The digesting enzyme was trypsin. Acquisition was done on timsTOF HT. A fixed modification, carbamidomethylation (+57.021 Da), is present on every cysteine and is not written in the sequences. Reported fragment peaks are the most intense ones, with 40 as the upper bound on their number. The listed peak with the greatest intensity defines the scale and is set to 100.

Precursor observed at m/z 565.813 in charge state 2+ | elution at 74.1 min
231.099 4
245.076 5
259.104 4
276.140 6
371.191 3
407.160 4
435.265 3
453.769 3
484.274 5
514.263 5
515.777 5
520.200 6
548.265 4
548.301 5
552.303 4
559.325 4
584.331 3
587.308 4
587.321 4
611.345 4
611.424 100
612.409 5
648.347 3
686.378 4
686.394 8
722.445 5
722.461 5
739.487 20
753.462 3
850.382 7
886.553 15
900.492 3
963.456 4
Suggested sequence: DEFQPLLLR
Confidence: 90%
Chemical formula: C52H83N13O15; Monoisotopic mass: 1129.6132 Da; Share of listed intensity explained: 57%; Cleavages seen: 3 of 8; Precursor neutral mass: 1129.611 Da; Residues the ladder does not order: D1-E2, P5-R9
Identified fragments: 245.076 -> b2+, 435.265 -> y7-NH3++, 520.200 -> b4+, 611.424 -> y5+, 722.461 -> y6-NH3+, 739.487 -> y6+, 886.553 -> y7+